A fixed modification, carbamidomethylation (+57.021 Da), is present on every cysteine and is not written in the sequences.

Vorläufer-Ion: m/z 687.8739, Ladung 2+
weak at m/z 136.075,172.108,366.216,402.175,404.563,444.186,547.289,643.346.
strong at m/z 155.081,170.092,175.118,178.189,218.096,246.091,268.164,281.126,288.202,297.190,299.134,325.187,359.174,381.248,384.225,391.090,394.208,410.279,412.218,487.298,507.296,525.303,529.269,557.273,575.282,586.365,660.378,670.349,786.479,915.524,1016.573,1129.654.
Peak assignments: 175.118 y(1); 218.096 a(2); 246.091 b(2); 359.174 b(3); 487.298 y(4); 586.365 y(5); 786.479 y(7); 915.524 y(8); 1016.573 y(9); 1129.654 y(10)
Candidate: NMLTESLVALQR (very high)
Elemental formula: C58H103N17O19S
Precursor error: -0.3 ppm
Share of listed intensity explained: 43%
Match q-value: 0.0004
Measured neutral mass: 1373.733 Da
Residues the ladder does not order: N1-M2, S6-L7, A9-Q11

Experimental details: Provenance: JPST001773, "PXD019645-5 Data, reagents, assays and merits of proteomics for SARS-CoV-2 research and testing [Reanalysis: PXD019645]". Proteolysis was carried out with trypsin. What were the spectra measured on? Orbitrap Fusion Lumos.